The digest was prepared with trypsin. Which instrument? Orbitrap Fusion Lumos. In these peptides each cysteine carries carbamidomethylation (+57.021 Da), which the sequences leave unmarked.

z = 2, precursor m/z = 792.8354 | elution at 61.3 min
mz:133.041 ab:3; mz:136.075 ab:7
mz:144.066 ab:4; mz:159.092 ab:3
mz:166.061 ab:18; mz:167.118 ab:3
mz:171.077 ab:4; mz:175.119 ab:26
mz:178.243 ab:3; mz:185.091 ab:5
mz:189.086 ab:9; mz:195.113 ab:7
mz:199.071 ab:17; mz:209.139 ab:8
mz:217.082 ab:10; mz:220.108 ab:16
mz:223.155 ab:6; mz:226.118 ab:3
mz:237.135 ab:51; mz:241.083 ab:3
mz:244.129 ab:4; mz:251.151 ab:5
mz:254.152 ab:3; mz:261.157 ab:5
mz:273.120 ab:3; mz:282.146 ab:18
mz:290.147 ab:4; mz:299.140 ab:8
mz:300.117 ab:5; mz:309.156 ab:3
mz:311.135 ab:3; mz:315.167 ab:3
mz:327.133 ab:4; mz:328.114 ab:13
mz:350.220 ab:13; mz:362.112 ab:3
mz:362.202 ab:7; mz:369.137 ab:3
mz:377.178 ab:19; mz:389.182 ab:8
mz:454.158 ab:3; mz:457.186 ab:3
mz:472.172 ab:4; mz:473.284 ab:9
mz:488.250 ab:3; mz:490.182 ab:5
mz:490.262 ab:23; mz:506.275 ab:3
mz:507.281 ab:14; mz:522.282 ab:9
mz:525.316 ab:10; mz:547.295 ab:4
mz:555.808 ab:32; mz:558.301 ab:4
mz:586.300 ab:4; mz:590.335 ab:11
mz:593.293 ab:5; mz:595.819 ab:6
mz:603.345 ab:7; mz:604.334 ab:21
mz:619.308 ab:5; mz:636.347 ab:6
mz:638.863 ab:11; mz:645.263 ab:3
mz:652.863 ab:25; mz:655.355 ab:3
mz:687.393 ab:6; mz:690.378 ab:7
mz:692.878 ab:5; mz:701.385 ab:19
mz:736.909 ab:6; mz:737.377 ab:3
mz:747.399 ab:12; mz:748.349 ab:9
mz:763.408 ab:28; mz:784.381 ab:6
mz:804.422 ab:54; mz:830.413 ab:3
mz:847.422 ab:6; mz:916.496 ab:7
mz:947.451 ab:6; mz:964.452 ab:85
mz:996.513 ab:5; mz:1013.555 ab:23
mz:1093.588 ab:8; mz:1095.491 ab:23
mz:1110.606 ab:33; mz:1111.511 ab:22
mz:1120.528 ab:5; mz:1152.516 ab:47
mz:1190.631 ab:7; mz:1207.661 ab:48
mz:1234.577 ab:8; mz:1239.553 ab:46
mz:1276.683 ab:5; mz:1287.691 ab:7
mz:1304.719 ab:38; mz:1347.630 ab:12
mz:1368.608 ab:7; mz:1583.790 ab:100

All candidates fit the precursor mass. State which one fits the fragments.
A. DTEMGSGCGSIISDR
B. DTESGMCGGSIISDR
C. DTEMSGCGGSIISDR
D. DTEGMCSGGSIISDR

Answer: B
b and y ions matched in the spectrum: 11 for A, 14 for B, 12 for C and 11 for D.

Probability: 99%
Ion assignments: 964.452 y(9), 804.422 y(8), 1152.516 y(11), 1239.553 y(12), 175.119 y(1), 1095.491 y(10), 490.262 y(4), 377.178 y(3), 199.071 b(2)-H2O, 328.114 b(3)-H2O, 747.399 y(7), 217.082 b(2), 189.086 a(2), 690.378 y(6), 603.345 y(5), 490.182 b(5), 290.147 y(2), 472.172 b(5)-H2O, 315.167 GGSI internal, 133.041 imm C(cam), 362.112 CGGS internal, 273.120 y(2)-NH3
Probable co-eluting peptide: VHINSWVEEQTNK/2 at m/z 792.39, with 237.135 b(2), 261.157 y(2), 350.220 b(3), 362.202 y(3), 619.308 y(5), 737.377 b(6), 748.349 y(6), 1120.528 y(9), 1234.577 y(10)